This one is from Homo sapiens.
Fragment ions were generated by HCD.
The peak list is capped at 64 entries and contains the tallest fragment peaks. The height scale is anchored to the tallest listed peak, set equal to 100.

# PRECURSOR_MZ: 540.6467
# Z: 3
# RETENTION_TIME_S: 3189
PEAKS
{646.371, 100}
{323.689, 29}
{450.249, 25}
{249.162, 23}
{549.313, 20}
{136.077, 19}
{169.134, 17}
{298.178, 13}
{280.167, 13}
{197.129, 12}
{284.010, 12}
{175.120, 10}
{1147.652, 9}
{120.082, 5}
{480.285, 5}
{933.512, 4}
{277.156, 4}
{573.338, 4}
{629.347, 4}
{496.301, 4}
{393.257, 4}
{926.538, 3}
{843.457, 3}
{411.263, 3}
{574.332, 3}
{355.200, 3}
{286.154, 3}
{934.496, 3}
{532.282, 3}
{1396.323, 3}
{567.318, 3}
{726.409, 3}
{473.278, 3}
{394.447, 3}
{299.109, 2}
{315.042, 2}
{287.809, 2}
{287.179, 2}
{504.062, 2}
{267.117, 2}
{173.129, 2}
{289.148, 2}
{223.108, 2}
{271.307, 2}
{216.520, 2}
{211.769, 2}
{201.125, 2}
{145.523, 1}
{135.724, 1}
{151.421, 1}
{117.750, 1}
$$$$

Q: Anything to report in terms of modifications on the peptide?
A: Negative.

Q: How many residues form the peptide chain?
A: Peptide length = 14 residues.

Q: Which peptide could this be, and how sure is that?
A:
1. YLPVTLSSIPVFQR, 0.99

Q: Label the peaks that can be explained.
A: imm F at 120.082, imm Y at 136.077, int(PV-CO) at 169.134, int(VT-CO) at 173.129, y1 at 175.120, int(PV) at 197.129, int(VT) at 201.125, a2 at 249.162, b2 at 277.156, int(PVT-H2O) at 280.167, y2-NH3 at 286.154, int(PVT) at 298.178, y5^2 at 323.689, int(LPVT) at 411.263, y3 at 450.249, b4 at 473.278, y4 at 549.313, b5 at 574.332, y5-NH3 at 629.347, y5 at 646.371, y8 at 933.512, y10 at 1147.652

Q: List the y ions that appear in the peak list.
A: y1, y3, y4, y5, y8 and y10.